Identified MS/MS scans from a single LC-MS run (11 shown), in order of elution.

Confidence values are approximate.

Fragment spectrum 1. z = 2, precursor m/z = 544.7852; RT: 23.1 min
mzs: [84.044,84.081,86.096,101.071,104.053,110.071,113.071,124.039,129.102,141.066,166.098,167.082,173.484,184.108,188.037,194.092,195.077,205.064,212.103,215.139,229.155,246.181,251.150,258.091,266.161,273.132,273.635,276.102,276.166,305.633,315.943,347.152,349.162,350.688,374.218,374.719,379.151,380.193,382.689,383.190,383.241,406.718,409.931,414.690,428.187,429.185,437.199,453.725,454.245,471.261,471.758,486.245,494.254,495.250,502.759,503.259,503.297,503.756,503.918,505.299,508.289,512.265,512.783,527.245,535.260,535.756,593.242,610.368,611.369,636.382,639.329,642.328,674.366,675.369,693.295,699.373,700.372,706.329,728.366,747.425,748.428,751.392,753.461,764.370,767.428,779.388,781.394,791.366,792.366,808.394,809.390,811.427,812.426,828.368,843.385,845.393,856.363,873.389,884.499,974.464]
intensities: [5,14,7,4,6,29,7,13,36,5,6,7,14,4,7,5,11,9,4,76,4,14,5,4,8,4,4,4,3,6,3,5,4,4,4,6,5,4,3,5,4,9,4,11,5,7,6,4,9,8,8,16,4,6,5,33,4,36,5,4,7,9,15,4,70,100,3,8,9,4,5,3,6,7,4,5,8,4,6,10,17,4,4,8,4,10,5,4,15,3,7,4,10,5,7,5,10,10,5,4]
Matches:
  GM[Oxidation]MKELHKV 90%
Modifications: oxidation on M2
Chemical formula: C46H81N13O13S2
Species: Homo sapiens
Precursor neutral mass: 1087.556 Da
Residues whose order the peaks leave open: G1-M2, K4-E5
Interpreted peaks:
84.044: imm(E-H2O)
84.081: imm(K-NH3)
86.096: imm(L/I)
104.053: imm(M)
110.071: imm(H)
141.066: b(2)-CH4SO
205.064: b(2)
229.155: y(2)-NH3
246.181: y(2)
383.241: y(3)
486.245: b(8)^2
512.783: precursor-CH4SO^2
593.242: b(5)
642.328: b(6)-CH4SO
706.329: b(6)
753.461: y(6)
779.388: b(7)-CH4SO
843.385: b(7)
884.499: y(7)

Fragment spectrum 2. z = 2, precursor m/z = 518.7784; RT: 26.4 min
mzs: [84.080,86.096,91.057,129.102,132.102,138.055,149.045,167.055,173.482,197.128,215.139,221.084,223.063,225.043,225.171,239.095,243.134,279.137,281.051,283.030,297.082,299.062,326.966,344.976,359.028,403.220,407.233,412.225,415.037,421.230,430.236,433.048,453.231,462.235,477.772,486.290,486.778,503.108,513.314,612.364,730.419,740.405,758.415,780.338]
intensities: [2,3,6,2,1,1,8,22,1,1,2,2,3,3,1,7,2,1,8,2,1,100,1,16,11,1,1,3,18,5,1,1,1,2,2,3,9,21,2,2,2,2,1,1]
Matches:
  RLKDGSTM[Oxidation]L 90%
Modifications: oxidation on M8
Chemical formula: C42H77N13O15S
Precursor neutral mass: 1035.542 Da
Residues whose order the peaks leave open: R1-D4, G5-T7
Interpreted peaks:
84.080: imm(K-NH3)
86.096: imm(L/I)
132.102: y(1)
215.139: y(2)-CH4SO
279.137: y(2)
403.220: y(4)-CH4SO
453.231: b(8)^2
486.778: precursor-CH4SO^2
513.314: b(4)
730.419: a(7)
740.405: b(7)-H2O
758.415: b(7)

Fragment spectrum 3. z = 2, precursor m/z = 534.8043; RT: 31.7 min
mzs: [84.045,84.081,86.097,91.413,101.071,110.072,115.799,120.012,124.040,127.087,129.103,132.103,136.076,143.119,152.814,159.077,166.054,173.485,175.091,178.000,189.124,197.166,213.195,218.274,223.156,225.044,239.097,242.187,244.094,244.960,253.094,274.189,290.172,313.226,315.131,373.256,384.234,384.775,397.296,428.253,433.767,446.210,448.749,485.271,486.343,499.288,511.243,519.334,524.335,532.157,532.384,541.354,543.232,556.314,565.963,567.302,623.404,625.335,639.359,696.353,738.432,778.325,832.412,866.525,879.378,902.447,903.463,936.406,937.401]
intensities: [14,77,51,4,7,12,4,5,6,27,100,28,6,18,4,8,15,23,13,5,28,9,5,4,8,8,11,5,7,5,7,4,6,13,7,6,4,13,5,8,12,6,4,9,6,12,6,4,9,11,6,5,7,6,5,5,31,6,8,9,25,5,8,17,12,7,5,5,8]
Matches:
  AMKDHIVRV 99%
Modifications: none
Chemical formula: C46H81N15O12S
Species: Homo sapiens
Precursor neutral mass: 1067.594 Da
Residues whose order the peaks leave open: R8-V9
Interpreted peaks:
84.081: imm(K-NH3)
86.097: imm(L/I)
110.072: imm(H)
175.091: a(2)
274.189: y(2)
373.256: y(3)
433.767: y(7)^2
446.210: b(4)
486.343: y(4)
499.288: y(8)^2
623.404: y(5)
696.353: b(6)
738.432: y(6)
866.525: y(7)

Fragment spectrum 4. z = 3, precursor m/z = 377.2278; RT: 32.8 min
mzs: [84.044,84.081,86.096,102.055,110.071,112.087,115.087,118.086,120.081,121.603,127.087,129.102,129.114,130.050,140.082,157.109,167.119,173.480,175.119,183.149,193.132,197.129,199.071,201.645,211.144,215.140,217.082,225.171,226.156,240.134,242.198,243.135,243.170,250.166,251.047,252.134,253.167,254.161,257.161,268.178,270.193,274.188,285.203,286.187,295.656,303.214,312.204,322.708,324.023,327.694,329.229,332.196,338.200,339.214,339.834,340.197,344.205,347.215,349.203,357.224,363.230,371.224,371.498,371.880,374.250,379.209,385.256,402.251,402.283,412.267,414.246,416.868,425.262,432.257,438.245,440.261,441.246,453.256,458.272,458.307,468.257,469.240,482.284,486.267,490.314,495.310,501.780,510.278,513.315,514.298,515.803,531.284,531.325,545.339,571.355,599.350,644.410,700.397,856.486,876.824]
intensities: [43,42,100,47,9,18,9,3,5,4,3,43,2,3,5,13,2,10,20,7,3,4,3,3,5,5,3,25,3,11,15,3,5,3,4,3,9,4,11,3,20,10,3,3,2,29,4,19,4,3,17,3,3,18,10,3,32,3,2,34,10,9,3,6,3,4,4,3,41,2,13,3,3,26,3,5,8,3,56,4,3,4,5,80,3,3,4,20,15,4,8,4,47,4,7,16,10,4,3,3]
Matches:
  RLSELEKRV 99%
Modifications: none
Chemical formula: C48H88N16O15
Species: Homo sapiens
Precursor neutral mass: 1128.662 Da
Residues whose order the peaks leave open: R1-L2
Interpreted peaks:
84.044: imm(E-H2O)
84.081: imm(K-NH3)
86.096: imm(L/I)
102.055: imm(E)
112.087: imm(R-NH3)
118.086: y(1)
127.087: b(2)-NH3^2
129.114: a(1)
193.132: y(3)-NH3^2
199.071: int(SE-H2O)
201.645: y(3)^2
215.140: int(EL-CO)
217.082: int(SE)
242.198: a(2)
243.135: int(EL)
253.167: b(2)-NH3
257.161: y(2)-NH3
270.193: b(2)
274.188: y(2)
285.203: int(KR)
322.708: y(5)^2
329.229: a(3)
339.214: b(3)-H2O
340.197: b(3)-NH3
357.224: b(3)
371.224: precursor-H2O^3
385.256: y(3)-NH3
402.283: y(3)
414.246: int(EKR)
458.272: a(4)
468.257: b(4)-H2O
469.240: b(4)-NH3
486.267: b(4)
513.315: y(4)-H2O
514.298: y(4)-NH3
531.325: y(4)
571.355: a(5)
599.350: b(5)
644.410: y(5)
856.486: b(7)

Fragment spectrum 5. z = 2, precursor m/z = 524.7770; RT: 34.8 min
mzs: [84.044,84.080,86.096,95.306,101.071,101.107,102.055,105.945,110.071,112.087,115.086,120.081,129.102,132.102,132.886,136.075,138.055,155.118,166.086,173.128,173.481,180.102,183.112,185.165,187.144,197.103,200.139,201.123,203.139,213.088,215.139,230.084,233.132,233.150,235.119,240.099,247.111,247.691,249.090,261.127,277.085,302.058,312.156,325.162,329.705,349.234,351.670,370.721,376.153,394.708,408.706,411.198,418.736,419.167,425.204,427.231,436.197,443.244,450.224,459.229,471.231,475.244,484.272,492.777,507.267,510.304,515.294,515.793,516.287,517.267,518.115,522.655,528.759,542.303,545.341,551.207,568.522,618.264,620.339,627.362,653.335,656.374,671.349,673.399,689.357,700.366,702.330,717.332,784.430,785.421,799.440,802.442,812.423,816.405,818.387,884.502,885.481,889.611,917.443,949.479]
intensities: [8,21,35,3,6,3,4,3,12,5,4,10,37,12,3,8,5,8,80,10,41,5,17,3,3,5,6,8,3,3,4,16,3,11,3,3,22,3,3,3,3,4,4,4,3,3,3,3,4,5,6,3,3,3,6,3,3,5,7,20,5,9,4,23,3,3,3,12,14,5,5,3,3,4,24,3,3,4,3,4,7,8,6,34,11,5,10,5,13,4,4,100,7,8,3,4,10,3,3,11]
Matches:
  VM[Oxidation]EQGRVTI 99%
Modifications: oxidation on M2
Chemical formula: C43H77N13O15S
Species: Homo sapiens
Precursor neutral mass: 1047.539 Da
Residues whose order the peaks leave open: G5-R6
Interpreted peaks:
84.044: imm(E-H2O)
86.096: imm(L/I)
101.071: imm(Q)
102.055: imm(E)
112.087: imm(R-NH3)
132.102: y(1)
183.112: b(2)-CH4SO
215.139: y(2)-H2O
233.150: y(2)
247.111: b(2)
312.156: b(3)-CH4SO
376.153: b(3)
408.706: b(7)^2
443.244: y(8)-CH4SO^2
450.224: b(8)-H2O^2
459.229: b(8)^2
471.231: int(EQGR)
475.244: y(8)^2
492.777: precursor-CH4SO^2
545.341: y(5)
653.335: b(6)-CH4SO
656.374: y(6)-NH3
673.399: y(6)
717.332: b(6)
784.430: y(7)-H2O
785.421: y(7)-NH3
802.442: y(7)
816.405: b(7)
885.481: y(8)-CH4SO
917.443: b(8)
949.479: y(8)

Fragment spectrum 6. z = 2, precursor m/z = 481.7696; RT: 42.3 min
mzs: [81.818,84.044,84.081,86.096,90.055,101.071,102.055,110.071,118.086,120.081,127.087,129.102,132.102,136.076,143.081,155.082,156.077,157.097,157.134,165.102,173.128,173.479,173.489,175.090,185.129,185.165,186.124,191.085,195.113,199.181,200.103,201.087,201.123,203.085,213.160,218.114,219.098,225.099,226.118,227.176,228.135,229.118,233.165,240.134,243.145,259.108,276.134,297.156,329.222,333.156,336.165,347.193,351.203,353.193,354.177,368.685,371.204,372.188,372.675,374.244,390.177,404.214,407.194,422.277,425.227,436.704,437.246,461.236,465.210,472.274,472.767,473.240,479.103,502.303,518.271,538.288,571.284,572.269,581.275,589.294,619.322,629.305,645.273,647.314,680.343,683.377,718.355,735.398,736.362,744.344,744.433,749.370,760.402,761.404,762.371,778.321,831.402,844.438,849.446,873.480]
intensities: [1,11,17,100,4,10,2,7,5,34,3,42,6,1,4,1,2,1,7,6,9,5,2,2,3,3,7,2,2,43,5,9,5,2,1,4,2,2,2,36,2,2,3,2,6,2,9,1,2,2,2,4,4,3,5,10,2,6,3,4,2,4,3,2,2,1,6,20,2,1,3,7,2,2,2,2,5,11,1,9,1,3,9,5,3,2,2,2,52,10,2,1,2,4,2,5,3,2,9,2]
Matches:
  ILFQGGKEA 99%
Modifications: none
Chemical formula: C44H71N11O13
Species: Homo sapiens
Precursor neutral mass: 961.525 Da
Residues whose order the peaks leave open: none
Interpreted peaks:
84.044: imm(E-H2O)
84.081: imm(K-NH3)
86.096: imm(L/I)
90.055: y(1)
101.071: imm(Q)
102.055: imm(E)
120.081: imm(F)
186.124: int(GK)
199.181: a(2)
201.087: y(2)-H2O
219.098: y(2)
227.176: b(2)
243.145: int(GGK)
276.134: int(FQ)
333.156: int(FQG)
347.193: y(3)
368.685: y(7)^2
371.204: int(QGGK)
372.188: int(GGKE)
374.244: b(3)
390.177: int(FQGG)
404.214: y(4)
425.227: y(8)^2
437.246: b(8)^2
461.236: y(5)
472.767: precursor-H2O^2
502.303: b(4)
571.284: y(6)-H2O
572.269: y(6)-NH3
589.294: y(6)
718.355: y(7)-H2O
736.362: y(7)
744.433: b(7)
849.446: y(8)
873.480: b(8)

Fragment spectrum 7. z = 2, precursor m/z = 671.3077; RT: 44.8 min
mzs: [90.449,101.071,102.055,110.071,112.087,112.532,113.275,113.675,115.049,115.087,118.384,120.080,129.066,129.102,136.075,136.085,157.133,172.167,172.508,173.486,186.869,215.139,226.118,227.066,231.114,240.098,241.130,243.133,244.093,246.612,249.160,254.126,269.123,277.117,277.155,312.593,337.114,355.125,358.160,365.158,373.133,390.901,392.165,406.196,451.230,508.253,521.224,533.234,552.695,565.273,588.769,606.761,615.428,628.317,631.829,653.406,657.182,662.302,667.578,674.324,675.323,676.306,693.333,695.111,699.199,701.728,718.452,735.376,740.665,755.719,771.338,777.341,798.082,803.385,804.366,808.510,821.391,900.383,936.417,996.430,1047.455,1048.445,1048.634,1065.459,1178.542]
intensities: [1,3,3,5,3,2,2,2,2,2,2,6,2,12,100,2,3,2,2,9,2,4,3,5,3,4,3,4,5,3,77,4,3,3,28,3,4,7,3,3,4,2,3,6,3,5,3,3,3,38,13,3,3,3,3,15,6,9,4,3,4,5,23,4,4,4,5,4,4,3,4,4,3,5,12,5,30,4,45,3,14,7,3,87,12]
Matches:
  YLEDQQGGREF 99%
Modifications: none
Chemical formula: C58H84N16O21
Species: Homo sapiens
Precursor neutral mass: 1340.601 Da
Residues whose order the peaks leave open: R9-E10
Interpreted peaks:
101.071: imm(Q)
102.055: imm(E)
112.087: imm(R-NH3)
115.049: int(GG)
120.080: imm(F)
136.075: imm(Y)
215.139: int(LE-CO)
243.133: int(LE)
244.093: int(DQ)
249.160: a(2)
277.117: y(2)-H2O
277.155: b(2)
355.125: int(EDQ-H2O)
358.160: int(LED)
373.133: int(EDQ)
406.196: b(3)
451.230: y(3)
508.253: y(4)
521.224: b(4)
533.234: y(9)^2
565.273: y(5)
588.769: b(10)^2
662.302: precursor-H2O^2
675.323: y(6)-H2O
676.306: y(6)-NH3
693.333: y(6)
777.341: b(6)
803.385: y(7)-H2O
804.366: y(7)-NH3
821.391: y(7)
936.417: y(8)
1047.455: y(9)-H2O
1065.459: y(9)
1178.542: y(10)

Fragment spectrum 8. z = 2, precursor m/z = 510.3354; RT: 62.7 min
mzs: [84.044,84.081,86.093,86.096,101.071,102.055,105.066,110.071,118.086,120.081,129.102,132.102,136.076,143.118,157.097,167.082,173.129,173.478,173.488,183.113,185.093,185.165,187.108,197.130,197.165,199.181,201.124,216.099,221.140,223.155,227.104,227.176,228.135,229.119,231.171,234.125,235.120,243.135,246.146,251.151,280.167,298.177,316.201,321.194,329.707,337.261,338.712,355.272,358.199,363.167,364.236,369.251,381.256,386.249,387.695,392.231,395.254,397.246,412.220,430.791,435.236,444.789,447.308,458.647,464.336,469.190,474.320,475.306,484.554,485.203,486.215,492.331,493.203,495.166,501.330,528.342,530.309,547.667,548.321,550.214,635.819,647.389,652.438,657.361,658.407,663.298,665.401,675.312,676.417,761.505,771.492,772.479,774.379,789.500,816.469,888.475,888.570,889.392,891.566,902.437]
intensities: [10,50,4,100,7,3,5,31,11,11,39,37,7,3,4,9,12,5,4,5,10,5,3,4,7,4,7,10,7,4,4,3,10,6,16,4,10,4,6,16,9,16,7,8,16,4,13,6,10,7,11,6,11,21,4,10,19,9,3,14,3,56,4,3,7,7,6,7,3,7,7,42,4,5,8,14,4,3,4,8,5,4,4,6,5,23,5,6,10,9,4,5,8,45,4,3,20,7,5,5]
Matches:
  KLLHPSLVL 99%
Modifications: none
Chemical formula: C49H86N12O11
Species: Homo sapiens
Precursor neutral mass: 1018.656 Da
Residues whose order the peaks leave open: P5-S6
Interpreted peaks:
84.081: imm(K-NH3)
86.096: imm(L/I)
110.071: imm(H)
132.102: y(1)
157.097: int(PS-CO)
167.082: int(PS-H2O)
173.129: int(SL-CO)
183.113: int(SL-H2O)
185.093: int(PS)
199.181: int(LL-CO)
201.124: int(SL)
223.155: int(LH-CO)
227.176: int(LL)
231.171: y(2)
235.120: int(HP)
251.151: int(LH)
280.167: int(PSL-H2O)
298.177: int(PSL)
329.707: b(6)-H2O^2
337.261: b(3)-H2O
338.712: b(6)^2
355.272: b(3)
364.236: int(LLH)
386.249: b(7)-H2O^2
395.254: b(7)^2
397.246: int(PSLV)
435.236: int(LHPS)
444.789: b(8)^2
464.336: a(4)
474.320: b(4)-H2O
475.306: b(4)-NH3
492.331: b(4)
501.330: precursor-H2O^2
528.342: y(5)
647.389: y(6)-H2O
658.407: b(6)-H2O
665.401: y(6)
676.417: b(6)
761.505: a(7)
771.492: b(7)-H2O
772.479: b(7)-NH3
789.500: b(7)
888.570: b(8)
891.566: y(8)

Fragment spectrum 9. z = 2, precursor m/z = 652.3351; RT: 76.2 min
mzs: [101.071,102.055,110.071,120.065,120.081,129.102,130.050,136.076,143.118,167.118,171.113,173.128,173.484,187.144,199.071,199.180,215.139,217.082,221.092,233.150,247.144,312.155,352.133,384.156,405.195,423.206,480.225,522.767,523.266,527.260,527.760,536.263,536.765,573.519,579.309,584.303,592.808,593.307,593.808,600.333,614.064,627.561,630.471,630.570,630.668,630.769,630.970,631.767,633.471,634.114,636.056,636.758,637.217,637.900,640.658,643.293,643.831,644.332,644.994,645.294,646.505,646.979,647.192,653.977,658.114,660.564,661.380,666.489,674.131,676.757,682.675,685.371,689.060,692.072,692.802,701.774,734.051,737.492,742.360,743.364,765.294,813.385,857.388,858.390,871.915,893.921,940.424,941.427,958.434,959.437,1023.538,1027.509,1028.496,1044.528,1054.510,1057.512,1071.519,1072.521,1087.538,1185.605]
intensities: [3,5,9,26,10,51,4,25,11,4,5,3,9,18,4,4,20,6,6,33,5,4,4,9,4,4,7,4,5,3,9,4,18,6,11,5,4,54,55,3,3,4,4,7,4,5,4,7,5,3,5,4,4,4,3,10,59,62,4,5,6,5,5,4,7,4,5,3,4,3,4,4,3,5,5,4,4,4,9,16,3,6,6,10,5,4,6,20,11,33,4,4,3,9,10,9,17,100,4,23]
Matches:
  KMYGYVDTLLT 99%
Modifications: none
Chemical formula: C60H94N12O18S
Species: Homo sapiens
Precursor neutral mass: 1302.656 Da
Residues whose order the peaks leave open: K1-M2
Interpreted peaks:
102.055: y(1)-H2O
120.065: y(1)
136.076: imm(Y)
215.139: y(2)-H2O
233.150: y(2)
352.133: int(MYG)
384.156: int(YGY)
405.195: b(3)-H2O
423.206: b(3)
480.225: b(4)
527.260: b(9)-H2O^2
536.263: b(9)^2
592.808: b(10)^2
643.293: b(5)
661.380: y(6)
742.360: b(6)
857.388: b(7)
940.424: b(8)-H2O
958.434: b(8)
1044.528: y(9)
1071.519: b(9)

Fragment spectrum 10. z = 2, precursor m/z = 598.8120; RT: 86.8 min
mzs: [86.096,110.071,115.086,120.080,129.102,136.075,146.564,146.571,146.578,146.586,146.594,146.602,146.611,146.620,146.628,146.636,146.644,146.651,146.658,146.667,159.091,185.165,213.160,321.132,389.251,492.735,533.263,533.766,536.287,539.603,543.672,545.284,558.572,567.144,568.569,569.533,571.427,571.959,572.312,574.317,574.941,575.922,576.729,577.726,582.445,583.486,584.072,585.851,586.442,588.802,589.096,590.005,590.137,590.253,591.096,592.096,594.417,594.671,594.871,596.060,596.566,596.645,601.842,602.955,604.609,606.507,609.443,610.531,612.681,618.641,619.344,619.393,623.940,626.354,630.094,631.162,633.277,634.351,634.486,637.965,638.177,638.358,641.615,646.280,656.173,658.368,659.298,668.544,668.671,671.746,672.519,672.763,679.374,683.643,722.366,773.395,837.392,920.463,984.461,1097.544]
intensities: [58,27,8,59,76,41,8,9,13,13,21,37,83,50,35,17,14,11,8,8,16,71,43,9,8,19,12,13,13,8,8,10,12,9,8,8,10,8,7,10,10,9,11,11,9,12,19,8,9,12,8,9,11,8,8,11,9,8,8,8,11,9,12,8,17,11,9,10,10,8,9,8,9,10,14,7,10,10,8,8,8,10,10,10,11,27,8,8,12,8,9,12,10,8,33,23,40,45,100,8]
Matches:
  VLFDWM[Oxidation]TRI 99%
Modifications: oxidation on M6
Chemical formula: C56H85N13O14S
Species: Homo sapiens
Precursor neutral mass: 1195.609 Da
Residues whose order the peaks leave open: T7-R8
Interpreted peaks:
86.096: imm(L/I)
120.080: imm(F)
159.091: imm(W)
185.165: a(2)
213.160: b(2)
389.251: y(3)
492.735: y(7)^2
533.263: b(8)^2
533.766: b(8)^2 isotope
536.287: y(4)
658.368: y(5)-CH4SO
722.366: y(5)
773.395: y(6)-CH4SO
837.392: y(6)
920.463: y(7)-CH4SO
984.461: y(7)
1097.544: y(8)

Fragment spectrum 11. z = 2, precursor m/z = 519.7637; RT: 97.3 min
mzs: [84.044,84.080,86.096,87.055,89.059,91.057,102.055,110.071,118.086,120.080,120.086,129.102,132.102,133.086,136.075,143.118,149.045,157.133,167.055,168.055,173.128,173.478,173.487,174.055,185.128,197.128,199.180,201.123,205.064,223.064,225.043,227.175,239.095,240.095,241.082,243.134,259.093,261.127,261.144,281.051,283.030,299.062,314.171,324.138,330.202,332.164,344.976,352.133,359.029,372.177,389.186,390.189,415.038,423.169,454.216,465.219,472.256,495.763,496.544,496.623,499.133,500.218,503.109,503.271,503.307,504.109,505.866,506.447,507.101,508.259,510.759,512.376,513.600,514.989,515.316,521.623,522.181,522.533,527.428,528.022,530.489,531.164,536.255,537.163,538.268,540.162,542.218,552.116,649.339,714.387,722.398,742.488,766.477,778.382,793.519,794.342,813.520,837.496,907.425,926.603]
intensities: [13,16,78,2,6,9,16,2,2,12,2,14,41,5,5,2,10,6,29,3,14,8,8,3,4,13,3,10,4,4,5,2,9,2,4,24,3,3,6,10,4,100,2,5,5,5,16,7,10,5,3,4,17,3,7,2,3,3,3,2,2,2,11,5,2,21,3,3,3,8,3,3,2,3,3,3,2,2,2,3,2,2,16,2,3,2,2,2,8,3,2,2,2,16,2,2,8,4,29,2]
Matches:
  AIM[Oxidation]GFLEEI 99%
Modifications: oxidation on M3
Chemical formula: C47H75N9O15S
Species: Homo sapiens
Precursor neutral mass: 1037.513 Da
Residues whose order the peaks leave open: A1-I2
Interpreted peaks:
84.044: imm(E-H2O)
86.096: imm(L/I)
102.055: imm(E)
120.080: imm(F)
132.102: y(1)
157.133: a(2)
185.128: b(2)
243.134: y(2)-H2O
261.144: y(2)
332.164: b(3)
352.133: int(M[Oxidation]GF)
372.177: y(3)-H2O
389.186: b(4)
390.189: y(3)
465.219: int(IM[Oxidation]GF)
472.256: b(5)-CH4SO
503.271: y(4)
508.259: a(5)
510.759: precursor-H2O^2
536.255: b(5)
649.339: b(6)
714.387: b(7)-CH4SO
778.382: b(7)
907.425: b(8)

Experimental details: The sample derives from Homo sapiens. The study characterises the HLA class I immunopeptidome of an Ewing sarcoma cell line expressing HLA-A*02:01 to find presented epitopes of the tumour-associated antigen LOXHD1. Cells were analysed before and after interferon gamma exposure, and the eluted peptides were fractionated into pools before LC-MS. Conditions of this sample: run type: fraction series; strain: SK-N-MC expressing HLA-A*02:01; material: cells; health: Ewing sarcoma; treatment: interferon gamma; dose: 100 IU/mL; time: 24 h; extract: HLA class I peptides (bb7.2 immunoprecipitation); fraction: 5. A protease was not used on the sample before the peptides were measured. The instrument was Orbitrap Fusion, and the fragmentation method was HCD.